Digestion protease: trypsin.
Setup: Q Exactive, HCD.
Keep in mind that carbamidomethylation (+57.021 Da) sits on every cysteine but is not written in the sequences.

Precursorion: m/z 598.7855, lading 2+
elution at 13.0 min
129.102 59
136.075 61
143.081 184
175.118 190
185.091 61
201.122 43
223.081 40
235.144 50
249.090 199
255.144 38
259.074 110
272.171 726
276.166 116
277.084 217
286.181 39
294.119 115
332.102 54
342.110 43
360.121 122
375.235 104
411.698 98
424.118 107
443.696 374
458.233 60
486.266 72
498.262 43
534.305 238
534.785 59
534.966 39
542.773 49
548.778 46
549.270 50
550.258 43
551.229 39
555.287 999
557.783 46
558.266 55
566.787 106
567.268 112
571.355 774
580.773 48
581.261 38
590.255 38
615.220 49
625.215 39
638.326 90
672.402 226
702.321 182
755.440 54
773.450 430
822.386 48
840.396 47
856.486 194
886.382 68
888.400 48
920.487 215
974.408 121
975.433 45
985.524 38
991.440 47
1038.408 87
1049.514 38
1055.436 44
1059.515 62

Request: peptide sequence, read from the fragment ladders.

Precursor: m/z 598.7855; charge: 2+; neutral mass: 1195.556 Da.

y ladder (C-terminus first), start = water + proton (19.018):
y1 175.118: +156.100 = R
y2 276.166: +101.048 = T
y3 375.235: +99.069 = V
y5 571.355: +196.120 = tentatively P + V, order unknown
y6 672.402: +101.047 = T
y7 773.450: +101.048 = T
y8 920.487: +147.037 = M(+15.99)
Remaining mass between the last y ion and MH+: 276.08 = tentatively E + M(+15.99), order unknown

Take a proton (1.007) as the start and read the b series from the N-terminus:
b2 277.084: +276.077 = tentatively E + M(+15.99), order unknown
b3 424.118: +147.034 = M(+15.99)

Combined: [276.077 Da]M[+15.9949]TT[196.120 Da]VTR. These steps give only the mass of each gap.

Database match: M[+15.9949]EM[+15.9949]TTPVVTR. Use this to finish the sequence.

- M[+15.9949]E: calculated 276.078, observed 276.077
- PV: calculated 196.121, observed 196.120
Whole peptide: calculated 1195.558 Da, measured 1195.556.

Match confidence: high
Matched peaks: 175.118 [y1 +R], 276.166 [y2 +T], 375.235 [y3 +V], 571.355 [y5 +PV], 286.181 [y5^2], 672.402 [y6 +T], 773.450 [y7 +T], 920.487 [y8 +M[+15.9949]], 277.084 [b2 +M[+15.9949]E], 424.118 [b3 +M[+15.9949]], 755.440 [y7-18], 856.486 [y8-64], 985.524 [y9-64], 259.074 [b2-18], 360.121 [b3-64], 249.090 [a2], 566.787 [p-64^2]